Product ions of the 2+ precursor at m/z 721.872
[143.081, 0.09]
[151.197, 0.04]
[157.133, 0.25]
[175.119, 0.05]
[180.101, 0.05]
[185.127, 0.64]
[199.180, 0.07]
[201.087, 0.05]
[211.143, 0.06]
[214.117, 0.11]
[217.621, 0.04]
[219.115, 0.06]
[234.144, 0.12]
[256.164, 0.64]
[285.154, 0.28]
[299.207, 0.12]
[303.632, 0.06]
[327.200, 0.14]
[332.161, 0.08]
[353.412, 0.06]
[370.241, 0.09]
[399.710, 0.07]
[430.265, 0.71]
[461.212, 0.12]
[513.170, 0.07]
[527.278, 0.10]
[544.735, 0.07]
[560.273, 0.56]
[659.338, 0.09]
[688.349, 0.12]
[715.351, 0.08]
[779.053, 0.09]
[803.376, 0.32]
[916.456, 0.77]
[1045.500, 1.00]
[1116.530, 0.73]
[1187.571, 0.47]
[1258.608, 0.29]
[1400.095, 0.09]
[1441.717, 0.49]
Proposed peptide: ALAALKCTCHHFK (very likely, 90%)
Modifications: none; Formula: C64H103N19O15S2; Theoretical neutral mass: 1441.7322 Da; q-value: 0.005; Taxon: Homo sapiens; Order not fixed by the main ion series: A1-L2, L5-K13
Annotated peaks: {"y9": 1116.530, "y10": 1187.571, "y11": 1258.608, "b2": 185.127, "b3": 256.164, "b4": 327.200, "a2": 157.133, "a4": 299.207}

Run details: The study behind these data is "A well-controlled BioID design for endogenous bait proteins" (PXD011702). The sample originates from Homo sapiens. Cleaved with trypsin. Note that the instrument was Q Exactive. These are deconvoluted peaks, so an ion of higher charge, the precursor included, can appear at its 1+ m/z.